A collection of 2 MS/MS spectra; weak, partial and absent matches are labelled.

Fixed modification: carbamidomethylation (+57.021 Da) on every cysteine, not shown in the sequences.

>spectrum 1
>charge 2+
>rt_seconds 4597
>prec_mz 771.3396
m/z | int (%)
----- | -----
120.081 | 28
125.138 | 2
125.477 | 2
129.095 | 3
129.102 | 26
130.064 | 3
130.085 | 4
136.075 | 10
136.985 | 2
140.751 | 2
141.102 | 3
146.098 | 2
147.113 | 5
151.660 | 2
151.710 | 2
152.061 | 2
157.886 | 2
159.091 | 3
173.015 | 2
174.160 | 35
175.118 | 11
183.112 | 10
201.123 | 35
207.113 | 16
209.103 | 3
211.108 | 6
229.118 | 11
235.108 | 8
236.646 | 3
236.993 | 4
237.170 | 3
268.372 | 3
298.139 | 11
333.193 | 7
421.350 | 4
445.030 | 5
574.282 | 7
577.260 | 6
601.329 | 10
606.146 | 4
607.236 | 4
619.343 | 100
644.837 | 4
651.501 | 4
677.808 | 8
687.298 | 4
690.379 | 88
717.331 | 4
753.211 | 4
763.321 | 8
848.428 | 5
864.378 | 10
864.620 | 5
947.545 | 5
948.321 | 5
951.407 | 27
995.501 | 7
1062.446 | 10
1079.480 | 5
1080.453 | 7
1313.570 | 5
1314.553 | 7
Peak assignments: 201.123 (a2) | 120.081 (F immonium) | 951.407 (y8) | 129.102 (y1-H2O) | 229.118 (b2) | 298.139 (b3-H2O) | 864.378 (y7) | 1062.446 (b10-H2O) | 763.321 (y6) | 1080.453 (b10) | 333.193 (y2) | 577.260 (y4) | 211.108 (b2-H2O) | 147.113 (y1) | 1079.480 (y9) | 1313.570 (y11) | 130.085 (y1-NH3) | 159.091 (W immonium)
Ranked matches:
  EVSFQSTGES(fo)EWK | 75%

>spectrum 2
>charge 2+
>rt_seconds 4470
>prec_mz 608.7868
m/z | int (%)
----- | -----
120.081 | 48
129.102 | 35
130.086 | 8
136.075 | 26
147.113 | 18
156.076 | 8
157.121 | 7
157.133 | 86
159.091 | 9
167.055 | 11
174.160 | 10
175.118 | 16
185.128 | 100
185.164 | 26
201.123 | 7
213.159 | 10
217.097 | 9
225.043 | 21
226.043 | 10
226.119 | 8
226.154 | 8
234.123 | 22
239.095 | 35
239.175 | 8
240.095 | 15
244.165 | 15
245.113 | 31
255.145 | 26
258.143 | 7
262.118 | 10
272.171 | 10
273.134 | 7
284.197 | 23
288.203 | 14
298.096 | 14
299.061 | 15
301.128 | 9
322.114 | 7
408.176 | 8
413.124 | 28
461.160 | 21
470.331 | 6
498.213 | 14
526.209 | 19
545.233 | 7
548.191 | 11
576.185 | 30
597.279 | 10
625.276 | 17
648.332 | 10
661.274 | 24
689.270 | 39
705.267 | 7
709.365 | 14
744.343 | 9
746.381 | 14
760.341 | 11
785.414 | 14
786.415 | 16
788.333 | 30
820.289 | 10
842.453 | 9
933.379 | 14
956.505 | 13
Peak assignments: 185.128 (b2) | 157.133 (a2) | 245.113 (y2) | 576.185 (internal DCHY) | 413.124 (internal DCH) | 136.075 (Y immonium) | 284.197 (b3) | 461.160 (internal CHY) | 526.209 (internal LDCH) | 933.379 (y7) | 820.289 (y6) | 408.176 (y3) | 545.233 (y4) | 705.267 (y5)
Ranked matches:
  ALVLDCHYPE | 99%
Modifications: only the fixed ones; Precursor error: -0.3 ppm

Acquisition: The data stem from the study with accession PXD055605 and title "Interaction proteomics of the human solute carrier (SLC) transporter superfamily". Derived from Homo sapiens. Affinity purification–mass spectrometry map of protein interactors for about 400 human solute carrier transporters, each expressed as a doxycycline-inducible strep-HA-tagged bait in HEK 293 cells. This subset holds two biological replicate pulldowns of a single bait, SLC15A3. Protease used: trypsin. Fragmentation: HCD; instrument: Q Exactive.